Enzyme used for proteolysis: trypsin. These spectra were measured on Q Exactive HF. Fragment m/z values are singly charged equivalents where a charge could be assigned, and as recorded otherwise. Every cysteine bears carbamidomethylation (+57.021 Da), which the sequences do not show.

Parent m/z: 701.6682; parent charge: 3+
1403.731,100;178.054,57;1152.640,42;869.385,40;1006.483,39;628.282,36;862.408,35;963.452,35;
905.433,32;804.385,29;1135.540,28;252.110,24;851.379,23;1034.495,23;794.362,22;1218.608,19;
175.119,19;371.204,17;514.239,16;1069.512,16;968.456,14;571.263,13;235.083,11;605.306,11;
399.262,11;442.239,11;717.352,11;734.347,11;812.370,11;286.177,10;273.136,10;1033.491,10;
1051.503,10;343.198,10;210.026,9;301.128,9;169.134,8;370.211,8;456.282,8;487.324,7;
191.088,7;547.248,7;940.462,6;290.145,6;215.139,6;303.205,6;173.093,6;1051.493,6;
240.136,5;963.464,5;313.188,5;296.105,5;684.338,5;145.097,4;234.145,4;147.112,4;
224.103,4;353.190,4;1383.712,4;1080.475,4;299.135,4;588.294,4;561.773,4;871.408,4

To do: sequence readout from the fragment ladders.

Precursor record: m/z 701.6682 | charge 3+ | neutral mass 2101.983 Da.

Stepping through the y ions from the C-terminus, beginning from water plus a proton (19.018):
y1 147.112: +128.094 = K
y2 234.145: +87.033 = S
y3 371.204: +137.059 = H
y4 442.239: +71.035 = A
y5 605.306: +163.067 = Y
y6 734.347: +129.041 = E
y? 862.408: +128.061 = a gap that could be Q, or A + G
y? 963.452: +101.044 = T
y? 1034.495: +71.043 = A
y? 1135.540: +101.045 = T
From the last y ion to the intact peptide (MH+): 967.45 = a gap, left open

Series: b; read from: N-terminus; start: a proton (1.007):
b2 301.128: +300.121 = a gap that could be H + Y, or N + W
b4 514.239: +213.111 = a gap that could be G + R, or N + V
b5 571.263: +57.024 = G
b6 628.282: +57.019 = G
b8 812.370: +184.088 = a gap that could be P + S
b9 869.385: +57.015 = G
b10 968.456: +99.071 = V
b11 1069.512: +101.056 = T

These steps get as far as <300.121><213.111>GG<184.088>GVTAT<128.061>EYAHSK, leaving the gaps open.

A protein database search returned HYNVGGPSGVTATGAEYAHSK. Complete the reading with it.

- HY: calculated 300.122, observed 300.121
- NV: calculated 213.111, observed 213.111
- PS: calculated 184.085, observed 184.088
- GA: calculated 128.059, observed 128.061
Total: 2101.982 Da calculated, 2101.983 Da from the precursor.

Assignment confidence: 0.99
Ions assigned: internal-TA-CO = 145.10; y1 = 147.11; internal-TA = 173.09; y2 = 234.15; a2 = 273.14; internal-GGPS = 299.14; b2 = 301.13; y3-H2O = 353.19; y3 = 371.20; y4 = 442.24; b4 = 514.24; b12-H2O++ = 561.77; b5 = 571.26; y5 = 605.31; b6 = 628.28; y6 = 734.35; b8-H2O = 794.36; b8 = 812.37; b9-H2O = 851.38; y8 = 862.41; b9 = 869.39; a10 = 940.46; y9 = 963.45; b10 = 968.46; y10 = 1034.50; b11-H2O = 1051.49; b11 = 1069.51; y11 = 1135.54